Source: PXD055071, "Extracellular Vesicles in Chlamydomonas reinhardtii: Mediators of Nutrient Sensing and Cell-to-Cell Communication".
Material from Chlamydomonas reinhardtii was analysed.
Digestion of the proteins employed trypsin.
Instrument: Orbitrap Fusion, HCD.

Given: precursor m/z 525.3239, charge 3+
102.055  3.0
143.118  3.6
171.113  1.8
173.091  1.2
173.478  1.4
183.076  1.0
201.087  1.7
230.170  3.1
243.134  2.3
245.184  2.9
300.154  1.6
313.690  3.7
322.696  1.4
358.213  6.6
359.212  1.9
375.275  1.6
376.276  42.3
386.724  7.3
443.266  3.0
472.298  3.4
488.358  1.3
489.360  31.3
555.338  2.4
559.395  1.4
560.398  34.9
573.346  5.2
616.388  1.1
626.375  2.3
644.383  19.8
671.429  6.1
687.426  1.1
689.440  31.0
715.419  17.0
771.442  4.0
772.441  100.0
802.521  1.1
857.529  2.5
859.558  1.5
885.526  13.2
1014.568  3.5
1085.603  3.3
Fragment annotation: y1 +K[+229.1629] 376.276, y2 +L 489.360, y2++ 245.184, y3 +A 560.398, y4 +E 689.440, y5 +I 802.521, b1 +[+229.1629]-E 359.212, b2 +I 472.298, b3 +T 573.346, b4 +A 644.383, b5 +A 715.419, b6 +G 772.441, b7 +I 885.526, b8 +E 1014.568, b9 +A 1085.603, y4-H2O 671.429, b3-H2O 555.338, b4-H2O 626.375, a4 616.388, a5 687.426, a7 857.529, int. GI-CO 143.118, int. GI 171.113, int. TA 173.091, int. EA-H2O 183.076, int. EA 201.087, int. IE 243.134, int. GIE 300.154, imm. E 102.055, cleaved tag 230.170
Possible peptides:
1) [+229.1629]-EITAAGIEALK[+229.1629], 0.99
Modifications: a TMT 6/10/11-plex tag on the N-terminus and a TMT 6/10/11-plex tag on K11
Precursor error: +0.4 ppm
Backbone bonds with an ion: 10 of 10
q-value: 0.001